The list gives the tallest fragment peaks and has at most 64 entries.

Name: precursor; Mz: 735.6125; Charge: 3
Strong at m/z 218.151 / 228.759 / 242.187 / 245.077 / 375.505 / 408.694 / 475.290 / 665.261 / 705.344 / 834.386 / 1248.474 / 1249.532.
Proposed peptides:
#1 IKEEDDEDS[+79.9663]DDEDDEKAK: probable, 90%
Elemental formula: C83H130N21O47P
Calculated monoisotopic mass: 2203.8166 Da
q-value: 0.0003
From protein: DNA topoisomerase 1 (top-1, O17966)
Position in protein: 186-203
Measured neutral mass: 2203.816 Da
Stretches of unproven order: I1-K2, E3-D11, E15-K16, A17-K18
Peak assignments:
- 218.151: y2+
- 242.187: b2+
- 245.077: internal ED
- 408.694: y7-H2O++
- 475.290: y4+
- 705.344: y6+
- 834.386: y7+

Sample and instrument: Sample organism: Caenorhabditis elegans. The sample: material: whole animals, neuronal proteins labelled by TurboID; genotype: pan-neuronal pkc-1(A160E) gain of function; pan-neuronal TurboID; time: young adult; extract: streptavidin-enriched proteins, phosphopeptides. Proteins were subjected to digestion with trypsin. Instrument: Q Exactive HF (fragmentation by HCD).